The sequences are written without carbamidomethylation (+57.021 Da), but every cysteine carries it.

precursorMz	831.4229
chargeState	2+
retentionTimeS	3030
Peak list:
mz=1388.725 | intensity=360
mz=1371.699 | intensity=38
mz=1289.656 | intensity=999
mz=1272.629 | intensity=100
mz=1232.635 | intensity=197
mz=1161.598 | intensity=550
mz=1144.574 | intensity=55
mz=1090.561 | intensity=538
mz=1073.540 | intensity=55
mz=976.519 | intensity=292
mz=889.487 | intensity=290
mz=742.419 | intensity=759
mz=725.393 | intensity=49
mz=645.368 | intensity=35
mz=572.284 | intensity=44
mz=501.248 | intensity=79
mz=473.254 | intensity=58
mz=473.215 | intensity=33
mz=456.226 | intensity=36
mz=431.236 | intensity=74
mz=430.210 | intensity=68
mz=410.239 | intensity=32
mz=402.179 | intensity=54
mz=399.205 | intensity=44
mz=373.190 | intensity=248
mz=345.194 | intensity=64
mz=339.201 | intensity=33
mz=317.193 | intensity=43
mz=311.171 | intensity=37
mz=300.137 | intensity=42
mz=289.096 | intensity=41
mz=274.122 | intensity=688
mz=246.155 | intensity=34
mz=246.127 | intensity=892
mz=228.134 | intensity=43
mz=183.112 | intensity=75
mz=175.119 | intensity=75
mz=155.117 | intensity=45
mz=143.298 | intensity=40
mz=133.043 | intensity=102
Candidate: CLVGAANSFPTLNAAR
Confidence: very high
Formula: C71H116N22O22S; Monoisotopic mass: 1660.8355 Da; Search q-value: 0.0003; Precursor neutral mass: 1660.831 Da; Residues whose order the peaks leave open: C1-L2, T11-L12
Fragment annotation: y13 = 1289.656; a2 = 246.127; y7 = 742.419; b2 = 274.122; y11 = 1161.598; y10 = 1090.561; y14 = 1388.725; y9 = 976.519; y8 = 889.487; b3 = 373.190; y12 = 1232.635; a1 = 133.043; y13-17 = 1272.629; b5 = 501.248; y1 = 175.119; y4 = 431.236; b4 = 430.210; a3 = 345.194; a5 = 473.254; y11-17 = 1144.574; y10-17 = 1073.540; y7-17 = 725.393; b6 = 572.284; y3 = 317.193; internal LN = 228.134; y14-17 = 1371.699; y6 = 645.368; y2 = 246.155

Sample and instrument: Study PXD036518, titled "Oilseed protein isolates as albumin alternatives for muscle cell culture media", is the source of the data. Conditions of this sample: organism: Brassica napus; material: rapeseed protein isolate; extract: alkaline extraction, acid precipitation, soluble at pH 7.2, ultrafiltration 3 kDa. Proteolysis was carried out with trypsin. Mass spectrometer Orbitrap Exploris 480, fragmentation HCD.